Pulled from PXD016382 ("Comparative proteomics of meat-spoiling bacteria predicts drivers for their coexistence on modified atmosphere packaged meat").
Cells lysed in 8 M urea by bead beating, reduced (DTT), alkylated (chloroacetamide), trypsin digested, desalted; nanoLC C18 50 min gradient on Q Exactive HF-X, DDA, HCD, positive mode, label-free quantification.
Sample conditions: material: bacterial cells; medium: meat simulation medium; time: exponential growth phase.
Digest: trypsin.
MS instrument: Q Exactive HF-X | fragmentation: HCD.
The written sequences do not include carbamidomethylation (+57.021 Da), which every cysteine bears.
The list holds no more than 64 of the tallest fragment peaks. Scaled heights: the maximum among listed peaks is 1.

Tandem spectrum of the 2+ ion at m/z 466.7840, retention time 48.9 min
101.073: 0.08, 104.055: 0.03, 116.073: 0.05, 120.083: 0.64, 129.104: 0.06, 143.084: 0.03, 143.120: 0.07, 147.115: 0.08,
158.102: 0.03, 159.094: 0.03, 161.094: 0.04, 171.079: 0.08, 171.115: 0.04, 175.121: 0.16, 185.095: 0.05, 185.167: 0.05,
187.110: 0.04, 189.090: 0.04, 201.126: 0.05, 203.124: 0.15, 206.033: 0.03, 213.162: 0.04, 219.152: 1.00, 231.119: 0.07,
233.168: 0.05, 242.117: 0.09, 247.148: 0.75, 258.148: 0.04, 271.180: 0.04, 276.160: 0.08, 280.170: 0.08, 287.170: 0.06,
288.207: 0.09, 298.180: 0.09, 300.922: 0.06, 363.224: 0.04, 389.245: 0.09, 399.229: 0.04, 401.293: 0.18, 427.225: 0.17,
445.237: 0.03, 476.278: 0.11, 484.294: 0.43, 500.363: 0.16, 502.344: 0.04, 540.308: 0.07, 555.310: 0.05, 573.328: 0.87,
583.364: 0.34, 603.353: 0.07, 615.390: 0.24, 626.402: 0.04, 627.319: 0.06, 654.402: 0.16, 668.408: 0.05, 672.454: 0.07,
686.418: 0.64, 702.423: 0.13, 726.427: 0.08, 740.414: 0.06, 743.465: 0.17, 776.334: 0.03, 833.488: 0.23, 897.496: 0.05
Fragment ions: 147.115 = y(1) +K, 276.160 = y(2) +E, 389.245 = y(3) +L, 476.278 = y(4) +S, 573.328 = y(5) +P, 287.170 = y(5)(2+), 686.418 = y(6) +L, 833.488 = y(7) +F, 247.148 = b(2) +VF, 129.104 = y(1)-H2O, 258.148 = y(2)-H2O, 668.408 = y(6)-H2O, 219.152 = a(2), 185.095 = int(PS), 201.126 = int(SL), 280.170 = int(LPS-H2O), 298.180 = int(LPS), 427.225 = int(PSLE), 120.083 = imm. F
Peptide call: VFLPSLEK
Estimated confidence: 0.99
Modifications: none
Molecular formula: C45H73N9O12
Error: +16.7 ppm
Bonds covered: 7 of 7
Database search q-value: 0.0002
Neutral mass: 931.553 Da